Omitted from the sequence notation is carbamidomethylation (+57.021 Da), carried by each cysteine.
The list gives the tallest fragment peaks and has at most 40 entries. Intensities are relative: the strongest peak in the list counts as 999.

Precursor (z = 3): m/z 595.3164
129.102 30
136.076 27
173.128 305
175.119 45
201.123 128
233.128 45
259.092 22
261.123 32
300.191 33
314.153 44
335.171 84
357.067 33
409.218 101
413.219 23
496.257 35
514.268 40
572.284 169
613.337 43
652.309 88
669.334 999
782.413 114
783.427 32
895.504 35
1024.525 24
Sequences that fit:
1) TVVMTVEELLPYSFR	almost certain, 99%
Modifications: none; Elemental formula: C82H130N18O24S; Intensity explained: 92%; Cleavages seen: 8 of 14; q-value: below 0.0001; Protein match: Cytidine deaminase (IGS65_002660, A0AAX1K3L4); Observed mass: 1782.927 Da; Stretches of unproven order: T1-V2, M4-E8, S13-F14
Annotated peaks: [(175.119, "y1"), (409.218, "y3"), (572.284, "y4"), (669.334, "y5"), (335.171, "y5(2+)"), (782.413, "y6"), (895.504, "y7"), (201.123, "b2"), (300.191, "b3"), (652.309, "y5-NH3"), (413.219, "b4-H2O"), (514.268, "b5-H2O"), (613.337, "b6-H2O"), (173.128, "a2"), (233.128, "int. PY-CO"), (259.092, "int. EE"), (261.123, "int. PY"), (136.076, "Y immonium")]

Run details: Organism: Streptococcus mutans serotype C. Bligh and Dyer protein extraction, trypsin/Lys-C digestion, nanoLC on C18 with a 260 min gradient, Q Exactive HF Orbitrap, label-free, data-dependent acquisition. Sample details: material: cytoplasmic membrane; medium: Terleckyj defined medium; genotype: sfp deletion. Cleaved with trypsin. The spectra were recorded on Q Exactive HF.